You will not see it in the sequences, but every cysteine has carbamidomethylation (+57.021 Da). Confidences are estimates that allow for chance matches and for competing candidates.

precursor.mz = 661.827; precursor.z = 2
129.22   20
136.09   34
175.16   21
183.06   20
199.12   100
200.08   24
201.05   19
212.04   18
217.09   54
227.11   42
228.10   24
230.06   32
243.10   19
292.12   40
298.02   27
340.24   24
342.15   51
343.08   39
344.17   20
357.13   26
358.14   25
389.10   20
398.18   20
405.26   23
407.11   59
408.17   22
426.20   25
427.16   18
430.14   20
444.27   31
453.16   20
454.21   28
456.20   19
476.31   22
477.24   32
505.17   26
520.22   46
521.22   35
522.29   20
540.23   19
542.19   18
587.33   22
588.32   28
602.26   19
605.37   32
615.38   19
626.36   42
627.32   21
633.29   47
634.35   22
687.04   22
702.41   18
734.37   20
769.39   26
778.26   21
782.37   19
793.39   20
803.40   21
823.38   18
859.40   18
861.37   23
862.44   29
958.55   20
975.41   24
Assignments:
- b2, 227.11
- b3, 342.15
- b4, 505.17
- b5, 633.29
- b7, 861.37
- b8, 975.41
- a2, 199.12
- a4, 477.24
- imm. Y, 136.09
- b5 iso1, 634.35
Candidates, best first:
1. LLDYQIDNLES - 98%
Modifications: none | Calculated mass: 1321.6402 Da | Intensity explained: 23% | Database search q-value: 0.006 | From protein: Ycf51-like protein (Tery_3998, Q10XK3) | Position in protein: 166-176 | Protein's organism: Trichodesmium erythraeum

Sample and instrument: The analysed material came from Trichodesmium erythraeum IMS101. Recorded for this sample: strain: IMS101. Protease for the digest: trypsin. Measurements were performed with Orbitrap Fusion as the instrument. Fragment tolerance: 0.5 m/z.